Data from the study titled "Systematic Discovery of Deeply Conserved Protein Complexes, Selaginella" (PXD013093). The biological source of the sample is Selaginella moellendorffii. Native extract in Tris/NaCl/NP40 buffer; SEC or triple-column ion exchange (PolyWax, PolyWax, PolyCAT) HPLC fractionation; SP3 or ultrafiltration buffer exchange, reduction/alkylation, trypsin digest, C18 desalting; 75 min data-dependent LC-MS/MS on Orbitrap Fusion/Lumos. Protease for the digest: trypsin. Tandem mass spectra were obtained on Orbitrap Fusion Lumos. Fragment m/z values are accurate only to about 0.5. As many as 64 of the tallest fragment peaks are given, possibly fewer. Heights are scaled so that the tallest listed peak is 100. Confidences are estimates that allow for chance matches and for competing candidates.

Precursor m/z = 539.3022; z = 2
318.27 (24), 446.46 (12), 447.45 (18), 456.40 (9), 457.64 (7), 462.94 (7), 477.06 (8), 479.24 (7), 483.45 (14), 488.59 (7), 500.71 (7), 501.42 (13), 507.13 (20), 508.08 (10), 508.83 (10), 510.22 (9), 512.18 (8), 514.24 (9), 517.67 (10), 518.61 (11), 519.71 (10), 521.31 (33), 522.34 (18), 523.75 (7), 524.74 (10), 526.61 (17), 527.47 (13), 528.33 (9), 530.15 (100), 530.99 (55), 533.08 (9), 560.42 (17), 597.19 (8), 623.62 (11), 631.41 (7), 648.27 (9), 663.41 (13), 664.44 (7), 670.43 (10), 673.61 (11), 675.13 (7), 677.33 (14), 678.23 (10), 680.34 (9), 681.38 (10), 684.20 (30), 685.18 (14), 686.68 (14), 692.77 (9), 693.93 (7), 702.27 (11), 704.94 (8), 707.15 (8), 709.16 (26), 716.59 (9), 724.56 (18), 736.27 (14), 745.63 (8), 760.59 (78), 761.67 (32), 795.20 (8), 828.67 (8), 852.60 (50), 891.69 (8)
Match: M(+15.99)GISLLSNVK
Assignment confidence: strong
Formula: C46H84N12O15S
Mass error: -0.1 ppm
Intensity explained: 29%
Backbone bonds with an ion: 4 of 9
Stretches of unproven order: M1-I3, S7-K10
Ions assigned:
ion	m/z
b3	318.27
y4	447.45
p-H2O²⁺	530.15
y5	560.42
b6	631.41
y6	673.61
y7	760.59
y7 M+1	761.67